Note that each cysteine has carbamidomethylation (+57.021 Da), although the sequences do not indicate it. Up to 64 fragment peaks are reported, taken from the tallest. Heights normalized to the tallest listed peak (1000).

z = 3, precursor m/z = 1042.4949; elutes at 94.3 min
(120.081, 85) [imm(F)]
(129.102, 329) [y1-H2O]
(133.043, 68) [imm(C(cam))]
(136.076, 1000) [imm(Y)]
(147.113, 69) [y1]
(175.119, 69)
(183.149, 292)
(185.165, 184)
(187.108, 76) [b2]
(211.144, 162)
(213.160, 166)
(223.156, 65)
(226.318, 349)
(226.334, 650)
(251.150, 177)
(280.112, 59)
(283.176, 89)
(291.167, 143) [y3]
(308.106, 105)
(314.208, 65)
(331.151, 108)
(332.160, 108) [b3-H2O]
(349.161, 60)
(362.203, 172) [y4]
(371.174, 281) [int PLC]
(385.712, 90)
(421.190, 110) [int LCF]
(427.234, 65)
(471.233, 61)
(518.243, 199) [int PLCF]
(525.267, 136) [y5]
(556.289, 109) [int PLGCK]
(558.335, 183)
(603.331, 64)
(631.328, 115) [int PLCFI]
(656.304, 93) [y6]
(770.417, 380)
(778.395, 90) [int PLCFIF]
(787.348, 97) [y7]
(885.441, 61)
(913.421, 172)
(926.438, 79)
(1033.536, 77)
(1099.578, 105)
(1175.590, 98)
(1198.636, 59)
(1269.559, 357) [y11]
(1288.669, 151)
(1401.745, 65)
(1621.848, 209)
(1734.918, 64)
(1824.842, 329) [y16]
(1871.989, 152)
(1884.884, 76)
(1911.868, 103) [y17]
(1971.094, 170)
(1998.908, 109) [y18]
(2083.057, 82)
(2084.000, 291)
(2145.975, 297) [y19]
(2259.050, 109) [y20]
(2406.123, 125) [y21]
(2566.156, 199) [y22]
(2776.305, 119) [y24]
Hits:
  VSYPLCFIFSSPLGCKPEQQMMYAGSK - 0.99
Molecular formula: C140H213N33O40S4
Precursor mass error: +3.1 ppm
Explained intensity: 48%
Bond coverage: 16 of 26
Organism: Rattus norvegicus
Probable co-eluting peptide: VLTPTQVMNRPSSISWDGLDPGKLYTLVLTDPDAPSRK, charge 4, m/z 1042.80; its peaks: 213.160: b2 | 314.208: b3 | 558.335: y5 | 770.417: y7 | 885.441: y8 | 1099.578: y10 | 1198.636: y11 | 1971.094: y18 | 2083.057: b19

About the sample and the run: The material is from Rattus norvegicus. Visual cortex homogenized in 8 M urea, reduced, alkylated, trypsin digested, C18 cleanup; nanoLC on PepMap Neo C18 with Orbitrap Exploris 480, positive mode, DDA (90 min gradient) and DIA (60 min, variable 8 m/z windows). The sample: strain: Brown Norway; material: visual cortex; treatment: orchiectomy. The sample was digested using trypsin. Instrument: Orbitrap Exploris 480.